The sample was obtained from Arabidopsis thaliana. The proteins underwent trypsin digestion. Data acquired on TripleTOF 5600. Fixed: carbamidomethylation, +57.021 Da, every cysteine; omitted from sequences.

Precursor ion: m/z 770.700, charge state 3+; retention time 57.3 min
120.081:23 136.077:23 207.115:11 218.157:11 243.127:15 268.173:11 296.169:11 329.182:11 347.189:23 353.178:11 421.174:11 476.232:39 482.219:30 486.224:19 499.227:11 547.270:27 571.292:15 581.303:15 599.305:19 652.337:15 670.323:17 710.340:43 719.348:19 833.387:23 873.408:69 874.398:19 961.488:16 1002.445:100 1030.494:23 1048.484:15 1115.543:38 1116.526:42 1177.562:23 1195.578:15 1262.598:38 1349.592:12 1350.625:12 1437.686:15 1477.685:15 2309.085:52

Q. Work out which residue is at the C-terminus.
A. Lysine [K].

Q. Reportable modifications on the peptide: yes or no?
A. Nope.

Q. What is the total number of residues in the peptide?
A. Residue count: 21.

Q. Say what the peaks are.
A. y3 +EAK at 347.189; y4 +E at 476.232; y5 +A at 547.270; y6 +Y at 710.340; y7 +Y at 873.408; y8 +E at 1002.445; y9 +I at 1115.543; y10 +F at 1262.598; y13 +GAS at 1477.685; b6 at 599.305; b8 +AY at 833.387; b11 +GAS at 1048.484; b12 +F at 1195.578; b14 +IE at 1437.686; y3-H2O at 329.182; b4-H2O at 353.178; b5-H2O at 482.219; b6-H2O at 581.303; b7-H2O at 652.337; b11-H2O at 1030.494; b12-H2O at 1177.562; F immonium at 120.081; Y immonium at 136.077

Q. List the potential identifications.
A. EAIGEVAYGASFIEYYAEEAK (prob. 0.99)